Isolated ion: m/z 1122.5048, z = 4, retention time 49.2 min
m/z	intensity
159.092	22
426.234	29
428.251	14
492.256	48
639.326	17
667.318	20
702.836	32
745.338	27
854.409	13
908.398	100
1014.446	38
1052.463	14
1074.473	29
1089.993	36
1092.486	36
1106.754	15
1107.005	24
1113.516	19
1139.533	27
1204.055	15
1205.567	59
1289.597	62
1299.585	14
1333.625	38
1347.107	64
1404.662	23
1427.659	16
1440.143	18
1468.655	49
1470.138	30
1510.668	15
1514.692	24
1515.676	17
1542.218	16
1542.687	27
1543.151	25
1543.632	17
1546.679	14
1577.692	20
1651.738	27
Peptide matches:
* KGELSDDYPSLQAM[Oxidation]GWDGNEVGSFHVHSGAWVC[Carbamidomethyl]SQFPGYR - 99%
Error: +2.1 ppm
Intensity explained: 82%
Cleavages seen: 23 of 39
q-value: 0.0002
Protein match: Beta-crystallin A4 (CRYBA4, P11842)
Residues the ladder does not order: K1-L4, S5-D7, P9-S10, G18-N19, G22-V26, G29-A30, S34-Q35, P37-R40
Matched peaks:
y4: 492.256
y5: 639.326
y7: 854.409
y8: 1014.446
y9: 1113.516
y10: 1299.585
y12: 1427.659
y13: 1514.692
y14: 1651.738
y19(2+): 1089.993
y20(2+): 1139.533
y21(2+): 1204.055
y23(2+): 1289.597
y24(2+): 1347.107
y25(2+): 1440.143
y26(2+): 1468.655
y28(2+): 1577.692
b4: 428.251
b7: 745.338
b8: 908.398
b10: 1092.486
b11: 1205.567
b12: 1333.625
b12(2+): 667.318
b13: 1404.662
b13(2+): 702.836
b10-H2O: 1074.473
internal PSLQ: 426.234
immonium W: 159.092

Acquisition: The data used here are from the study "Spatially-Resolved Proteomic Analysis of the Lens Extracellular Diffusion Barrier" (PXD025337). The sample was sourced from Bos taurus. The sample: material: lens cortex (laser capture microdissected). The sample was digested using trypsin. Fragmentation: HCD; instrument: Q Exactive Plus.